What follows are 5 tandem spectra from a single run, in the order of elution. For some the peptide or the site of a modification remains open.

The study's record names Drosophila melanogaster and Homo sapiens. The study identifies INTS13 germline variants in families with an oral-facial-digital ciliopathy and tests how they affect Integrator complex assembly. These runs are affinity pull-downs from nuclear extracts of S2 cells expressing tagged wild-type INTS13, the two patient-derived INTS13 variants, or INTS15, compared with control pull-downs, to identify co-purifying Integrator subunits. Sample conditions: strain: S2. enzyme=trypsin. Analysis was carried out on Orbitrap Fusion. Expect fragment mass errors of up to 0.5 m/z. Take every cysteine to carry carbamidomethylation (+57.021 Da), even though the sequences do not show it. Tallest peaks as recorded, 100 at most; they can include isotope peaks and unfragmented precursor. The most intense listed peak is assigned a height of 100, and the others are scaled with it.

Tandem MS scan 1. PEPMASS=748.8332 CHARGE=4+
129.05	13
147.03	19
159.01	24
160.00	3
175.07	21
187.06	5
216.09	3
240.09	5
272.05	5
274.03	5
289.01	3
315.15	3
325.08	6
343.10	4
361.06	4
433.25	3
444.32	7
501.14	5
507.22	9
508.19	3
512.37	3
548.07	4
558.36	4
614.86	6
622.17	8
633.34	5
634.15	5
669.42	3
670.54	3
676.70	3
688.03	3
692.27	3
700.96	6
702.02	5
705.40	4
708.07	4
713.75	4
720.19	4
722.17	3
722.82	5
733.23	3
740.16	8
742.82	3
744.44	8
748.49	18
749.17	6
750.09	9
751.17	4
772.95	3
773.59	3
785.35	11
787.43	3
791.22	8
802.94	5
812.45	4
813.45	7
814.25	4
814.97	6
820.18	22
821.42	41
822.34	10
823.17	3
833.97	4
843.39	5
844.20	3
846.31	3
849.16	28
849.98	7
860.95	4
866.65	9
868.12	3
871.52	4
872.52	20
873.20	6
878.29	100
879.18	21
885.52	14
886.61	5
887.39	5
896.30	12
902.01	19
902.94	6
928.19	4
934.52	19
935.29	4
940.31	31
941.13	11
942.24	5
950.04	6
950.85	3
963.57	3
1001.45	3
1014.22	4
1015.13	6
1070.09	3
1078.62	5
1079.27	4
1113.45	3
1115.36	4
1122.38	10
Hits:
#1 SSN(+0.98)ASSSQSQEEKPTSQLNNHQDASSSR: probable, 85%
Observed mass: 2991.304 Da
Assigned peaks:
- y(5), 507.22
- y(8), 887.39
- y(9), 1001.45
- y(10), 1115.36
- y(14)^2, 772.95
- y(15)^2, 821.42
- y(16)^2, 885.52
- y(17)^2, 950.04
- y(23)^3, 849.16
- y(24)^3, 878.29
- y(25)^3, 902.01
- b(4), 361.06
- b(3)-18, 272.05
- b(4)-18, 343.10
- a(2), 147.03
- y(1) or b(2), 175.07
- y(21)^3 or b(22)^3, 791.22
- y(22)^3 or b(9)-17, 820.18
- y(26)^3 or b(27)^3, 940.31
- y(20)^2 or b(21)^2, 1122.38
- precursor-18^4, 744.44
- y(5) iso1, 508.19

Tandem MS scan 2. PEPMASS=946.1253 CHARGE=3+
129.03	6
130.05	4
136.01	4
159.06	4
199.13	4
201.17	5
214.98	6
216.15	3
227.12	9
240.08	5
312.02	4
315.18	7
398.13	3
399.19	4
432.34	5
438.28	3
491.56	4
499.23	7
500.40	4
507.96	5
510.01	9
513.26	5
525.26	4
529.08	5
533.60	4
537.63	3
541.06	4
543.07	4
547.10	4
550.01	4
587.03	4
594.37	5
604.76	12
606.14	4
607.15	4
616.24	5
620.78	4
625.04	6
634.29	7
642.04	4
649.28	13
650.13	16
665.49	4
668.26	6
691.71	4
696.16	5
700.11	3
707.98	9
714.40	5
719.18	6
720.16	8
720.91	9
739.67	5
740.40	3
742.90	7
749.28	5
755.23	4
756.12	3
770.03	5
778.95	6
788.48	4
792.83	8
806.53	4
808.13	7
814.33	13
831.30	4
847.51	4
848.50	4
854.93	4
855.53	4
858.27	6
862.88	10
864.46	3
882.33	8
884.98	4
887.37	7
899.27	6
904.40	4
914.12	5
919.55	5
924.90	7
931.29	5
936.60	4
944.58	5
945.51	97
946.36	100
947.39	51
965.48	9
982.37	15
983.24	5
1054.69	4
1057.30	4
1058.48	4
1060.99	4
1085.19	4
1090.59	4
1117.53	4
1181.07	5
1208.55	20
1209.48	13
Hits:
#1 KQKDEEVEAVEEAAAPEPEDQPTPAK as its M+1 isotope: secure, 99%
Observed mass: 2835.354 Da (M+1 peak)
Assigned peaks:
- y(3), 315.18
- y(5), 513.26
- y(9), 982.37
- y(11), 1208.55
- y(11)^2, 604.76
- b(9), 1057.30
- b(12)^2, 707.98
- b(14)^2, 778.95
- b(15)^2, 814.33
- b(16)^2, 862.88
- y(4)-17, 399.19
- b(2)-17, 240.08
- b(6)-18, 740.40
- y(9) iso1, 983.24
- y(11) iso1, 1209.48

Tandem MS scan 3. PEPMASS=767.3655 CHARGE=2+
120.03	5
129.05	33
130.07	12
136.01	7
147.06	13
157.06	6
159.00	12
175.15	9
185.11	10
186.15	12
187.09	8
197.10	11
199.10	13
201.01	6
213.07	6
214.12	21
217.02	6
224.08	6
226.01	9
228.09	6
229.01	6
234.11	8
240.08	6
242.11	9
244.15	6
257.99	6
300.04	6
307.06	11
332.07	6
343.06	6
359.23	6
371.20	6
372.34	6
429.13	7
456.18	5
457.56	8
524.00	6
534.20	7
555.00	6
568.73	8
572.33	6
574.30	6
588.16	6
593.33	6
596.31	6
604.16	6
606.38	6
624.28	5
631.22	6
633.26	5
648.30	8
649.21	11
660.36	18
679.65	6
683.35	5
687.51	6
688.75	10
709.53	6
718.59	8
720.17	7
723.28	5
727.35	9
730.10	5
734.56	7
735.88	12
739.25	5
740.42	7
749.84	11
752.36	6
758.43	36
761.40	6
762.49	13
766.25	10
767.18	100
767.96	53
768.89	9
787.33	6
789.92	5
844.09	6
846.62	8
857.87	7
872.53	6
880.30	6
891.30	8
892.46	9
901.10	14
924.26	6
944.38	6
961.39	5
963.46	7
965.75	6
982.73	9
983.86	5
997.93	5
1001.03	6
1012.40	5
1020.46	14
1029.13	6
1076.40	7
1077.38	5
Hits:
#1 QLSENAEIN(+0.98)NLCK: uncertain, 50%
#2 QLSEN(+0.98)AEINNLCK: uncertain, 40%
The fragments leave the site open.
Observed mass: 1532.716 Da
Assigned peaks for the leading candidate:
- y(1), 147.06
- y(2), 307.06
- y(4), 534.20
- y(5), 649.21
- y(6), 762.49
- y(7), 891.30
- y(9), 1076.40
- b(2), 242.11
- b(5), 572.33
- y(1)-18, 129.05
- y(5)-18, 631.22
- b(2)-18, 224.08
- a(2), 214.12
- precursor-18^2, 758.43
- y(9) iso1, 1077.38

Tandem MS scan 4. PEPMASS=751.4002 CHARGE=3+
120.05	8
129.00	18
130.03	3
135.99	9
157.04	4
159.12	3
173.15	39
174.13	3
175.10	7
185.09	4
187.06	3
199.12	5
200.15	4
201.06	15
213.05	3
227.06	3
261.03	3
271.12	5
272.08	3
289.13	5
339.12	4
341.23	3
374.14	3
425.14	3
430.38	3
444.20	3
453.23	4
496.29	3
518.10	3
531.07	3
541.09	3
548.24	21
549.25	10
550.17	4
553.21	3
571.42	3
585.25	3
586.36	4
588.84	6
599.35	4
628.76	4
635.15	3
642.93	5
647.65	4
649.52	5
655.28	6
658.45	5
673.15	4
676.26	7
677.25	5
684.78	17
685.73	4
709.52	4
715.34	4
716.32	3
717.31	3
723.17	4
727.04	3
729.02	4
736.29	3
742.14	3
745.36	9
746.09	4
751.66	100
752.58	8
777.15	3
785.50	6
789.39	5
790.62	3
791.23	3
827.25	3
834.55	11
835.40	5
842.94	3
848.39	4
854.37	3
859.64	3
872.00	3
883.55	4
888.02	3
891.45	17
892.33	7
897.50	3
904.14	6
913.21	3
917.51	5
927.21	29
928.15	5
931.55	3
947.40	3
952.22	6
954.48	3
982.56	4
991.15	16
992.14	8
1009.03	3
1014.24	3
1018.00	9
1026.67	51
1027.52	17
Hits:
#1 SIAQALVELEANSDLKPYLR and a sodium ion in place of a proton (+21.982 Da), position not fixed by the fragments: probable, 90%
Observed mass: 2251.179 Da
Assigned peaks:
- y(1), 175.10
- y(4), 548.24
- y(5), 676.26
- y(6), 789.39
- y(10)^2, 588.84
- y(13)^2, 785.50
- y(15)^2, 891.45
- y(16)^2, 927.21
- y(17)^2, 991.15
- y(18)^2, 1026.67
- y(18)^3, 684.78
- b(2), 201.06
- b(9), 947.40
- y(2)-17, 271.12
- a(2), 173.15
- y(18)-17^2 or y(18)-18^2, 1018.00
- precursor-18^3, 745.36
- Y immonium, 135.99

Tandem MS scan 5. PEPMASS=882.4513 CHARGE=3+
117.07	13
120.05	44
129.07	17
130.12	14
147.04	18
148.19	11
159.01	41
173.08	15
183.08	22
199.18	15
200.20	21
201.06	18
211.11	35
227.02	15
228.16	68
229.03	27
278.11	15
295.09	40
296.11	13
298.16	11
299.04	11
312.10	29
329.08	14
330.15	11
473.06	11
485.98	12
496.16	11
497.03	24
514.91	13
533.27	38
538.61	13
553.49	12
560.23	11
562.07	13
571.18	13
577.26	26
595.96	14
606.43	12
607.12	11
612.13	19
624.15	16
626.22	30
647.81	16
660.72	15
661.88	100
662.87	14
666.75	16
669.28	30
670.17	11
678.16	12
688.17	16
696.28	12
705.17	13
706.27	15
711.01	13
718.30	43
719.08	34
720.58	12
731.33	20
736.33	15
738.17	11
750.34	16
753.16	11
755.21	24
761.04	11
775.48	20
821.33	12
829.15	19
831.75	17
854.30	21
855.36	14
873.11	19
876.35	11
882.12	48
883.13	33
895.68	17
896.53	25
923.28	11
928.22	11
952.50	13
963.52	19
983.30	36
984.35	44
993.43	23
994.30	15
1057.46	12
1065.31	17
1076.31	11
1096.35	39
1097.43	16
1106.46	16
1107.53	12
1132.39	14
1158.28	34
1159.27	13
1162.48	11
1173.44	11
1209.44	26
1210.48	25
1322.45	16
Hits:
#1 ISEPMKLEHWALLLEVMQSMMK as its M+1 isotope: secure, 99%
Observed mass: 2644.332 Da (M+1 peak)
Assigned peaks:
- y(1), 147.04
- y(2), 278.11
- y(4), 496.16
- y(5), 624.15
- y(6), 755.21
- y(7), 854.30
- y(8), 983.30
- y(9), 1096.35
- y(10), 1209.44
- y(15)^2, 923.28
- y(19)^2, 1158.28
- b(8), 928.22
- b(9), 1065.31
- b(9)^2, 533.27
- b(10)^2, 626.22
- b(12)^2, 718.30
- y(5)-17, 607.12
- y(6)-17, 738.17
- b(2)-18, 183.08
- b(6)-17, 669.28
- a(2), 173.08
- y(11)^2 or b(11)^2, 661.88
- b(11) or y(11), 1322.45
- W immonium, 159.01
- b(6)-17 iso1, 670.17
- y(7) iso1, 855.36
- y(9) iso1, 1097.43